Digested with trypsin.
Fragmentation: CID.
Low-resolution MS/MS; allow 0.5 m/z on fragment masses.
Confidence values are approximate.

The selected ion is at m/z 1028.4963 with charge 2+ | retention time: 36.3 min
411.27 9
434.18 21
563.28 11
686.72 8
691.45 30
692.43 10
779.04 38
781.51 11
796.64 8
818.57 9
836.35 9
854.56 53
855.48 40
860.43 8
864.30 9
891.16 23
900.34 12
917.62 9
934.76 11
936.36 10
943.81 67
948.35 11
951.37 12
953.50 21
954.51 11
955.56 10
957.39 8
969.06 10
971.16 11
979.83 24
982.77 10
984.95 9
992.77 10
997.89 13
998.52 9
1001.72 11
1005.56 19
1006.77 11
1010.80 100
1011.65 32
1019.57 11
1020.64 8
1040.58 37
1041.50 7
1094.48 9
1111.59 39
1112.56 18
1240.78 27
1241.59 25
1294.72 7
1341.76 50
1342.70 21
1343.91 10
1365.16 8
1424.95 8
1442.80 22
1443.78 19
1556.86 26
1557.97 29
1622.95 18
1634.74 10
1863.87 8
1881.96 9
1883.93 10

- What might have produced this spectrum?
  1) VASELNTTEASVYKEGSDR (almost certain)

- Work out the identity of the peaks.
  y4: 434.18
y5: 563.28
y6: 691.45
y6 iso1: 692.43
y14^2: 779.04
y7: 854.56
y16-18^2: 891.16
a9: 917.62
y17^2: 943.81
y8: 953.50
y8 iso1: 954.51
b10-18: 998.52
precursor-18^2: 1019.57
y9: 1040.58
y9 iso1: 1041.50
y10: 1111.59
y10 iso1: 1112.56
y11: 1240.78
y11 iso1: 1241.59
y12: 1341.76
y12 iso1: 1342.70
y13-18: 1424.95
y13: 1442.80
y13 iso1: 1443.78
y14: 1556.86
y14 iso1: 1557.97
b15: 1622.95
b18-18: 1863.87
b18: 1881.96

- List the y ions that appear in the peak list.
  y4, y5, y6, y7, y8, y9, y10, y11, y12, y13, y14 and y17.

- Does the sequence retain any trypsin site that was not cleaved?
  Yes, 1; the enzyme did not cut after K14.

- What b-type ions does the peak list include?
  b15 and b18.